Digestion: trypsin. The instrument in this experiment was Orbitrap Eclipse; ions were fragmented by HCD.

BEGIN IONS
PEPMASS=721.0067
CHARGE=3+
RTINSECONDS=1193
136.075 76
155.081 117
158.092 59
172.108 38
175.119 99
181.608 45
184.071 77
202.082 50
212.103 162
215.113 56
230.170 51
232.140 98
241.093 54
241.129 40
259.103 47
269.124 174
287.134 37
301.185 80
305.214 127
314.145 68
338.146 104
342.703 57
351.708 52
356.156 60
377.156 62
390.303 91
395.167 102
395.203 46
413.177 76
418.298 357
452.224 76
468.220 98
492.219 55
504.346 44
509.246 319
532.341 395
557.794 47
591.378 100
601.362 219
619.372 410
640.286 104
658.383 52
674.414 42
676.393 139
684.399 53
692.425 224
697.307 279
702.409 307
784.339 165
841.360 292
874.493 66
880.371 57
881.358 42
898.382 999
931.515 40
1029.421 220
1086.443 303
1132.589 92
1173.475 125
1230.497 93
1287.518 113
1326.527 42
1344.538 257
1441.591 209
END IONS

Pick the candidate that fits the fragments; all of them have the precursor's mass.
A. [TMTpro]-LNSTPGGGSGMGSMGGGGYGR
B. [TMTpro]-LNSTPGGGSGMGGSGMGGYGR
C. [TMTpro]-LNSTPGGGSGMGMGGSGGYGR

Which one? B, [TMTpro]-LNSTPGGGSGMGGSGMGGYGR.

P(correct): 0.99
Fragment assignments: immonium Y at 136.075, int(PG) at 155.081, y(1)-NH3 at 158.092, y(1) at 175.119, int(NS-H2O) at 184.071, int(NS) at 202.082, int(PGG) at 212.103, y(2)-NH3 at 215.113, y(2) at 232.140, int(GGGS) at 259.103, int(PGGG) at 269.124, whole tag at 305.214, int(PGGGS) at 356.156, a(1) at 390.303, y(3) at 395.203, int(PGGGSG) at 413.177, b(1) at 418.298, y(4) at 452.224, y(5)-NH3 at 492.219, a(2) at 504.346, y(5) at 509.246, b(2) at 532.341, a(3) at 591.378, b(3)-H2O at 601.362, b(3) at 619.372, y(6) at 640.286, y(7) at 697.307, b(4)-H2O at 702.409, y(8) at 784.339, y(9) at 841.360, b(6) at 874.493, y(10)-H2O at 880.371, y(10)-NH3 at 881.358, y(10) at 898.382, b(7) at 931.515, y(11) at 1029.421, y(12) at 1086.443, b(10) at 1132.589, y(13) at 1173.475, y(14) at 1230.497, y(15) at 1287.518, y(16)-H2O at 1326.527, y(16) at 1344.538, y(17) at 1441.591